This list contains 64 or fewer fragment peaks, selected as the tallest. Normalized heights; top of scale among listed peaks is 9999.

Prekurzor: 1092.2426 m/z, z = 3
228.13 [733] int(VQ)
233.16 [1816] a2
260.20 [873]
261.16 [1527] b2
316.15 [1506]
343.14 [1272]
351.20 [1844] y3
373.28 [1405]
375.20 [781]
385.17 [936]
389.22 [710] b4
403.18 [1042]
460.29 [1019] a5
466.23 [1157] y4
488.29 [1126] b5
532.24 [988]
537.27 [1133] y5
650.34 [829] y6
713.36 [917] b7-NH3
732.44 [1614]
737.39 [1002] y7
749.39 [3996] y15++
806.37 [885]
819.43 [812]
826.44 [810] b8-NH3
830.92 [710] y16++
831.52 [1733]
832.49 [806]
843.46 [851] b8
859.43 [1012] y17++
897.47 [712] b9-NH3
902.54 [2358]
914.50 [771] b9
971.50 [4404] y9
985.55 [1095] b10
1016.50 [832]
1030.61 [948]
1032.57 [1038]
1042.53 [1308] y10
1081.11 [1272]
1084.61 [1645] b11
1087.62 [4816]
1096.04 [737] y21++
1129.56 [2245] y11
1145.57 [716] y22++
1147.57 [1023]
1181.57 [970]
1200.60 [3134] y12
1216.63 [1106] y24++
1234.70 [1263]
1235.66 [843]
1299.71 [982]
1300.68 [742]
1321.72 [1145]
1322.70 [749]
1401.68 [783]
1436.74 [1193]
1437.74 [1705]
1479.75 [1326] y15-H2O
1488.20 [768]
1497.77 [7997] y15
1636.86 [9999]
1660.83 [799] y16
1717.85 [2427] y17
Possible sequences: {"FLAGVQNLAAVC[+57.0215]LSIGYPTVASAPHSIAN[+0.9840]GFK": "fairly confident, 90%"}
Error: +6.2 ppm; Intensity explained: 52%; Bonds covered: 19 of 31; Taxon: Psylliodes chrysocephalus; Residues whose order the peaks leave open: F1-L2, A3-G4, Q6-L8, C12-I15, P18-V20, P24-H25, G30-K32

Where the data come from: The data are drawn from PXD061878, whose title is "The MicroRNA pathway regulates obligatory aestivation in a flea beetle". organism=Psylliodes chrysocephalus. Conditions of this sample: material: whole body, adult females (pool of 4). Peptides were produced with trypsin as the protease. Tandem mass spectra were obtained on Q Exactive by means of HCD fragmentation.